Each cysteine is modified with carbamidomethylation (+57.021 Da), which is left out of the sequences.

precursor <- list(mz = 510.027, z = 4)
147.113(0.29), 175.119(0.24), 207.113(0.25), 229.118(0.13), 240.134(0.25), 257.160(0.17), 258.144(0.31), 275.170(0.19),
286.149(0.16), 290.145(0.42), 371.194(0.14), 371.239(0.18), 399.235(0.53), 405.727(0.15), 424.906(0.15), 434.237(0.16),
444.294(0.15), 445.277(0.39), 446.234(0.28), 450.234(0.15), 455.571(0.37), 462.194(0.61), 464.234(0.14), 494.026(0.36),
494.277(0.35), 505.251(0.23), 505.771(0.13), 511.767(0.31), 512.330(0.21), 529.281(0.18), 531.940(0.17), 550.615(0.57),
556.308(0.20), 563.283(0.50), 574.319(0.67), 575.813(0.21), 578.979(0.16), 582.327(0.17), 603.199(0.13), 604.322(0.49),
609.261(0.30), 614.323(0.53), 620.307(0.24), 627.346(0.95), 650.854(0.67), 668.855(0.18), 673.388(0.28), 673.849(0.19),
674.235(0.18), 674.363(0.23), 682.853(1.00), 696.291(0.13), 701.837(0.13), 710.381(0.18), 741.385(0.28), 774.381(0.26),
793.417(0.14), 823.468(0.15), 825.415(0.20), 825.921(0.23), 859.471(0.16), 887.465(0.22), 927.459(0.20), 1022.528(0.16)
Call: REIIDM(ox)IKPDHVEGIQK [near certain]
Monoisotopic mass: 2036.0725 Da | Backbone bonds with an ion: 13 of 16 | Organism: Mus musculus | Order not fixed by the main ion series: R1-E2, I4-D5, P9-D10
Identified fragments: 147.113 y1, 229.118 internal ID, 257.160 y2-H2O, 258.144 y2-NH3, 275.170 y2, 286.149 b2, 371.239 a3, 399.235 b3, 405.727 y7 2+, 445.277 y4, 455.571 b11 3+, 494.026 precursor-CH4SO 4+, 494.277 precursor-CH4SO 4+ isotope, 505.771 precursor-NH3 4+, 511.767 y9 2+, 550.615 b14 3+, 556.308 y5-H2O, 574.319 y5, 575.813 y10 2+, 614.323 b10 2+, 627.346 b5, 673.388 y6, 673.849 b11-H2O 2+, 682.853 b11 2+, 710.381 b6-CH4SO, 774.381 b6, 793.417 y7-NH3, 823.468 b7-CH4SO, 825.415 b14 2+, 825.921 b14 2+ isotope, 859.471 a7, 887.465 b7, 1022.528 y9
Further peaks fit a co-eluting peptide: KYNPTWHCIVGR [z=3] - 175.119 y1, 444.294 y4, 604.322 y5, 741.385 y6, 927.459 y7

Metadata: Organism: Mus musculus. Proteins were proteolysed with trypsin. Data were collected with HCD fragmentation on Q Exactive.